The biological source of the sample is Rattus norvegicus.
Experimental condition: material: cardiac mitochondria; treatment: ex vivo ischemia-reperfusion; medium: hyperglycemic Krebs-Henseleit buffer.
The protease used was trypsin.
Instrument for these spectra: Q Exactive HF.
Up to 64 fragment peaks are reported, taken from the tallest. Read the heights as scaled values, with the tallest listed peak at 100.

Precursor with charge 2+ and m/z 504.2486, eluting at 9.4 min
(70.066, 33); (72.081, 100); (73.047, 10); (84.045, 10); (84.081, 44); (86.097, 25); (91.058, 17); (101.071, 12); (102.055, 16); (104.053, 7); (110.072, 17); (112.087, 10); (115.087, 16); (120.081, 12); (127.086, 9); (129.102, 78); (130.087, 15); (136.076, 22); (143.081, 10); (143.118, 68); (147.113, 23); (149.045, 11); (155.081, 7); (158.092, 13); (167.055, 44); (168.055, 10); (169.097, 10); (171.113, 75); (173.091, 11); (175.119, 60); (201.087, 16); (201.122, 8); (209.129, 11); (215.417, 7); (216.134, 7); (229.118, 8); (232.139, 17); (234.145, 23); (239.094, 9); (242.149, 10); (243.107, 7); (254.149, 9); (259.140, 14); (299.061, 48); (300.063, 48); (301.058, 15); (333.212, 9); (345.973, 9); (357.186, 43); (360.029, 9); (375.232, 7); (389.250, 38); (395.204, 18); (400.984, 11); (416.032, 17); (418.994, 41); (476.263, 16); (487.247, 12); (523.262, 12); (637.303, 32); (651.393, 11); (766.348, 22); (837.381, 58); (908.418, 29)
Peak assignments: {"y(1) +R": 175.119, "y(2) +G": 232.139, "y(3) +Y": 395.204, "y(4) +Q": 523.262, "y(5) +N": 637.303, "y(6) +E": 766.348, "y(7) +A": 837.381, "y(8) +A": 908.418, "b(2) +VA": 171.113, "b(3) +A": 242.149, "y(1)-17": 158.092, "a(2)": 143.118, "V immonium": 72.081, "E-18 immonium": 84.045, "Q immonium": 101.071, "E immonium": 102.055, "R-17 immonium": 112.087, "Y immonium": 136.076}
Proposed peptide: VAAENQYGR
Estimated probability: 99%
Competing matches: none
Modifications: none
Chemical formula: C42H66N14O15
Share of listed intensity explained: 40%
Neutral mass: 1006.483 Da
Residues whose order the peaks leave open: none